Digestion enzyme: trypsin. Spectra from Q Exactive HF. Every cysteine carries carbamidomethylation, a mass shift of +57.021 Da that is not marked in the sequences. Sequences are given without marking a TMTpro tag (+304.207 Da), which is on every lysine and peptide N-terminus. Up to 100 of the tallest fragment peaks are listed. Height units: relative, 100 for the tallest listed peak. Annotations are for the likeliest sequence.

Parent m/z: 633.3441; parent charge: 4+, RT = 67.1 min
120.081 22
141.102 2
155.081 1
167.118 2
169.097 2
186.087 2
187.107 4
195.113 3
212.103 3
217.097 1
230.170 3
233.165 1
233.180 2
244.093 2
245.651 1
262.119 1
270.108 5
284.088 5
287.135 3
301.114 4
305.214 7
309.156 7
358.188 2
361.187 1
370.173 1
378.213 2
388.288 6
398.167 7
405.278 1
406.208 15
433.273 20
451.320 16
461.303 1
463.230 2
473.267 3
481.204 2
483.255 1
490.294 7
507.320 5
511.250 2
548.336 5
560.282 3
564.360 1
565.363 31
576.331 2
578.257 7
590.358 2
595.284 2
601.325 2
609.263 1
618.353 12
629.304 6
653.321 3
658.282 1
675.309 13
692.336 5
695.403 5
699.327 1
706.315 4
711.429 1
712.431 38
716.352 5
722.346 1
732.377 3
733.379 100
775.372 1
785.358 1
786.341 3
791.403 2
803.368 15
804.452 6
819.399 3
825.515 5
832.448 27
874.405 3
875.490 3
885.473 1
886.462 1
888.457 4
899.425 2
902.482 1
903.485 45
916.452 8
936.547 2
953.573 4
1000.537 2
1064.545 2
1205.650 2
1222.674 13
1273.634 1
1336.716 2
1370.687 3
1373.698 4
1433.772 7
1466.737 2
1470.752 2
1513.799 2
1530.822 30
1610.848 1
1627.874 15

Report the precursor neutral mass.
Result 2529.347 Da; calc: (m/z − 1.00728) × 4.

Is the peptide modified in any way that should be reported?
No, nothing to report.

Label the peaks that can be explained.
immonium F = 120.081 | internal AP-CO = 141.102 | internal PG = 155.081 | internal PP-CO = 167.118 | internal AP = 169.097 | internal GQ = 186.087 | internal PP = 195.113 | internal PN = 212.103 | internal QD = 244.093 | internal FN = 262.119 | internal PGD = 270.108 | internal GQD = 301.114 | cleaved tag = 305.214 | internal PPN = 309.156 | internal PGDQ = 398.167 | a1 = 405.278 | internal PPPN = 406.208 | b1 = 433.273 | y1 = 451.320 | internal PPNPG = 463.230 | b2-NH3 = 473.267 | internal PNPGD = 481.204 | b2 = 490.294 | internal PGDQI = 511.250 | y2-NH3 = 548.336 | internal PPPNPG = 560.282 | y2 = 565.363 | internal PPNPGD = 578.257 | a3 = 590.358 | b3-NH3 = 601.325 | internal PNPGDQ = 609.263 | b3 = 618.353 | y3-NH3 = 695.403 | y3 = 712.431 | b4-NH3 = 716.352 | b4 = 733.379 | a5 = 804.452 | y4 = 825.515 | b5 = 832.448 | a6 = 875.490 | b6-H2O = 885.473 | b6-NH3 = 886.462 | b6 = 903.485 | y5-NH3 = 936.547 | y5 = 953.573 | b7 = 1000.537 | y8-NH3 = 1205.650 | y8 = 1222.674 | y9 = 1336.716 | y10 = 1433.772 | y11-NH3 = 1513.799 | y11 = 1530.822 | y12-NH3 = 1610.848 | y12 = 1627.874

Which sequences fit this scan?
QGQDVAPPPNPGDQIFNK
Confidence: firm
Next best: nothing close

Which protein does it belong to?
Microtubule-associated protein RP/EB family member 3 (Mapre3, Q5XIT1), residues 131 to 148.